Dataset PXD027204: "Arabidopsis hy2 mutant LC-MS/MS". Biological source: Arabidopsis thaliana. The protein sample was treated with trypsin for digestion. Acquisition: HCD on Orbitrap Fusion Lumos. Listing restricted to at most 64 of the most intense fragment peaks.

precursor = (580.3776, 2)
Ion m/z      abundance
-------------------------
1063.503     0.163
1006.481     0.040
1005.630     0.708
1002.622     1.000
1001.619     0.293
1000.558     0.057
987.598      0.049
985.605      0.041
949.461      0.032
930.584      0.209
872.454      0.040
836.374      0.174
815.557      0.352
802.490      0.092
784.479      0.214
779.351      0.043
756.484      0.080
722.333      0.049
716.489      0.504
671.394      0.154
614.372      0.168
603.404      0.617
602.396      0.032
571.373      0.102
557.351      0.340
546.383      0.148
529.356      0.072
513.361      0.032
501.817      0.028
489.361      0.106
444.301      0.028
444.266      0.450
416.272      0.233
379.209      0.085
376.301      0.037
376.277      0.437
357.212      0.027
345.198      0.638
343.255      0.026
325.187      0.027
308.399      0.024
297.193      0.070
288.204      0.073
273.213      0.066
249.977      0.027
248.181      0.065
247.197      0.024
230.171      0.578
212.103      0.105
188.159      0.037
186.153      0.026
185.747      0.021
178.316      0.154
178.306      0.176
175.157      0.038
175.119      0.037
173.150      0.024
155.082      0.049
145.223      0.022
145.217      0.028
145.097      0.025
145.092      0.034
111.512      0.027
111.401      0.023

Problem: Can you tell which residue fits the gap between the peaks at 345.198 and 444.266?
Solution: Measured gap 99.068 versus residue mass 99.068: a match to valine (V).

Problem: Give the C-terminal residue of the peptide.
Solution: Lysine, K.

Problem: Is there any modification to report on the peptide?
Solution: Yep: a TMT 6/10/11-plex tag on the N-terminus and a TMT 6/10/11-plex tag on K7.

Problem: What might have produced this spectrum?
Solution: [TMT6plex]-DVLGGLK[TMT6plex]
Chance of being right: 0.99
Not ruled out: none

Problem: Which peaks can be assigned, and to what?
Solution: 230.17 [whole tag]; 345.20 [b1]; 376.28 [y1]; 416.27 [a2]; 444.27 [b2]; 489.36 [y2]; 529.36 [a3]; 546.38 [y3]; 557.35 [b3]; 571.37 [prec-H2O++]; 603.40 [y4]; 614.37 [b4]; 671.39 [b5]; 716.49 [y5]; 756.48 [a6]; 784.48 [b6]; 815.56 [y6]

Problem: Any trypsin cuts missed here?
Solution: None present.

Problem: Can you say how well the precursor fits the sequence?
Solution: Referenced to the computed m/z of 580.3762, the error is +2.4 ppm.